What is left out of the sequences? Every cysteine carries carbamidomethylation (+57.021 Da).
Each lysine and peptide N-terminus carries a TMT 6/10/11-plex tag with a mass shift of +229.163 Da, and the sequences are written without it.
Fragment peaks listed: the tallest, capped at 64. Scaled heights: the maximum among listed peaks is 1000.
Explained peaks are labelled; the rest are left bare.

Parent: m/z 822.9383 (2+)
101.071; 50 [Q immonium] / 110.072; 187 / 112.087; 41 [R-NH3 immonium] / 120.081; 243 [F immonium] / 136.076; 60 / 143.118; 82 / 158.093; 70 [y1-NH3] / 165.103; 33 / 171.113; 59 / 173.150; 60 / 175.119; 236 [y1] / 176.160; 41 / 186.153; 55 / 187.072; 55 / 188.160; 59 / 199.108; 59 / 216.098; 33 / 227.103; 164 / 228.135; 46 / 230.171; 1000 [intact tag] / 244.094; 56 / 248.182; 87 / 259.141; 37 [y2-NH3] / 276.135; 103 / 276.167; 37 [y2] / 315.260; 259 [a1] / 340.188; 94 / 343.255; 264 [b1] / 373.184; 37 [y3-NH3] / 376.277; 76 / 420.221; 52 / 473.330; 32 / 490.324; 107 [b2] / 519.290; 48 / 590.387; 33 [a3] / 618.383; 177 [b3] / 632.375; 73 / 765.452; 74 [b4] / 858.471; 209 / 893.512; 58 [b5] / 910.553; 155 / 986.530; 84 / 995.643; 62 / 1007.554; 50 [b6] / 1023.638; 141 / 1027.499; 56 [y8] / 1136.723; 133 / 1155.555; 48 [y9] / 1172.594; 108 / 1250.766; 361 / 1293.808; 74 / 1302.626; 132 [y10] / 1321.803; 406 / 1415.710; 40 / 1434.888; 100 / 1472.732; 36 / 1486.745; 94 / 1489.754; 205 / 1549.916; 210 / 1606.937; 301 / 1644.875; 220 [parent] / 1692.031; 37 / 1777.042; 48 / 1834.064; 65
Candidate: IFQFQNFTNTR
Confidence: 99%
PTMs: only the fixed ones
Elemental formula: C73[13C]4H114N19[15N]O20
Monoisotopic mass: 1643.8623 Da
Explained intensity: 42%
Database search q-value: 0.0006
Source protein: Pre-rRNA-processing protein TSR1 homolog (TSR1, Q2NL82)
Protein positions: 527-537
Organism: Homo sapiens
Residues whose order the peaks leave open: F7-N9

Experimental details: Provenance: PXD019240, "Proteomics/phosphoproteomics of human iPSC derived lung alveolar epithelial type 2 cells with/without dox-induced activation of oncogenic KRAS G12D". The sample under study is from Homo sapiens. Conditions of this sample: strain: iPSC line with NKX2-1 GFP and SFTPC tdTomato reporters; material: iPSC-derived alveolar epithelial type 2 cells; genotype: doxycycline-inducible KRAS G12D in AAVS1; extract: whole proteome; tmt mix: doxycycline vs vehicle. Proteolysis was carried out with trypsin. Recorded on Q Exactive HF-X. Fragments with a clear isotope pattern were recalculated as singly charged ions.